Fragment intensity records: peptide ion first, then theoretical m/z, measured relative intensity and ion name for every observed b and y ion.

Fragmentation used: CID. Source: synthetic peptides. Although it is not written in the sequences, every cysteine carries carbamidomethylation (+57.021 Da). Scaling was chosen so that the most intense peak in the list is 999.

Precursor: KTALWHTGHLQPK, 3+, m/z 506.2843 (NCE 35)
244.166	102	y2
369.208	41	b6++
390.722	143	y7++
419.732	41	b7++
459.251	41	y8++
485.308	61	y4
552.291	82	y9++
573.314	20	b10++
600.350	41	b5
608.833	61	y10++
622.367	41	y5
637.344	204	b11++
644.352	347	y11++
679.389	102	y6
685.870	408	b12++
694.875	999	y12++
737.409	61	b6
780.436	82	y7
917.495	41	y8
1145.621	41	b10

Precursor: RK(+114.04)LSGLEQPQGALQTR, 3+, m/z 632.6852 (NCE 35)
276.167	40	y2
385.238	40	b6++
387.217	20	y7++
399.246	10	b2
404.225	70	y3
435.743	879	y8++
449.759	170	b7++
499.773	140	y9++
512.330	40	b3
513.788	999	b8++
517.309	150	y4
562.315	120	b9++
564.294	30	y10++
588.346	80	y5
599.362	50	b4
620.836	140	y11++
626.344	50	b10++
645.368	250	y6
649.347	20	y12++
654.855	90	b11++
656.384	20	b5
690.373	160	b12++
692.863	20	y13++
746.915	130	b13++
769.468	130	b6
773.426	70	y7
810.944	100	b14++
861.468	60	b15++
870.479	659	y8
898.510	130	b7
998.538	40	y9
1026.569	390	b8

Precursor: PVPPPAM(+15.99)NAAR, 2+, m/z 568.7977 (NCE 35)
470.737	999	y9++
559.324	10	b6
843.414	20	y8
940.467	40	y9

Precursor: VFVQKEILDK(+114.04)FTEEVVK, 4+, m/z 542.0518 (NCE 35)
247.144	70	b2
346.213	10	b3
352.695	10	y6++
422.750	10	b7++
474.271	30	b4
478.933	10	y11+++
479.292	20	b8++
487.942	20	b11+++
547.298	40	y8++
564.638	10	b13+++
602.366	30	b5
603.335	40	y5
604.812	100	y9++
607.652	40	b14+++
640.675	999	b15+++
661.354	120	y10++
689.377	310	y16+++
704.383	60	y6
717.896	20	y11++
731.409	30	b6
844.493	20	b7
846.464	20	y13++
851.451	20	y7
910.494	20	y14++

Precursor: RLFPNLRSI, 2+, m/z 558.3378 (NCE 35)
219.134	70	y2
270.192	50	b2
350.211	30	y6++
371.224	30	b6++
375.235	30	y3
417.261	330	b3
423.745	20	y7++
449.275	849	b7++
488.319	40	y4
492.791	999	b8++
514.314	30	b4
602.362	20	y5
628.357	240	b5
699.415	300	y6
741.441	210	b6
846.483	290	y7
897.542	10	b7
959.567	240	y8
984.574	10	b8

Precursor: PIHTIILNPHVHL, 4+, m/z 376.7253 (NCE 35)
132.102	156	y1
174.605	31	b3++
211.144	62	b2
225.129	94	b4++
253.148	47	y4++
269.161	78	y2
281.671	109	b5++
301.674	624	y5++
314.855	172	y8+++
338.213	78	b6++
348.203	172	b3
352.550	62	y9+++
358.696	203	y6++
368.229	843	y3
386.233	109	y10+++
394.755	47	b7++
412.580	31	b11+++
415.238	297	y7++
431.919	62	y11+++
449.251	297	b4
451.777	62	b8++
458.266	843	b12+++
469.614	156	y12+++
471.780	999	y8++
500.303	16	b9++
505.288	125	y4
528.322	172	y9++
562.335	62	b5
568.832	31	b10++
578.846	31	y10++
602.341	250	y5
618.367	47	b11++
675.419	47	b6
716.384	140	y6
788.503	16	b7
829.468	31	y7

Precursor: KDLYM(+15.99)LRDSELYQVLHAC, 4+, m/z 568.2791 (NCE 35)
179.048	30	y1
250.086	20	y2
300.152	20	y5++
364.181	50	y6++
387.145	60	y3
423.204	10	b10+++
445.713	70	y7++
460.899	20	b11+++
468.752	10	b7++
497.573	10	y12+++
500.229	250	y4
502.255	30	y8++
515.254	160	b12+++
520.277	20	b4
526.266	20	b8++
535.268	10	y13+++
557.940	80	b13+++
590.963	110	b14+++
599.297	210	y5
628.657	70	b15+++
634.303	140	b10++
667.312	10	b5
674.344	40	b16+++
676.329	20	y16+++
690.845	999	b11++
698.023	150	b17+++
714.671	20	y17+++
727.356	160	y6
745.856	10	y12++
772.377	280	b12++
802.398	10	y13++
836.406	380	b13++
885.940	70	b14++
890.419	20	y7
957.448	20	y15++

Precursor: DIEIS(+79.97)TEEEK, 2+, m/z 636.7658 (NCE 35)
229.118	440	b2
276.155	150	y2
358.161	669	b3
401.647	20	y6++
405.198	140	y3
458.189	10	y7++
471.245	370	b4
522.710	519	y8++
534.241	190	y4
579.252	719	y9++
739.291	30	b6
802.287	999	y6
868.334	50	b7
915.371	739	y7
997.376	70	b8
1044.413	280	y8
1126.419	50	b9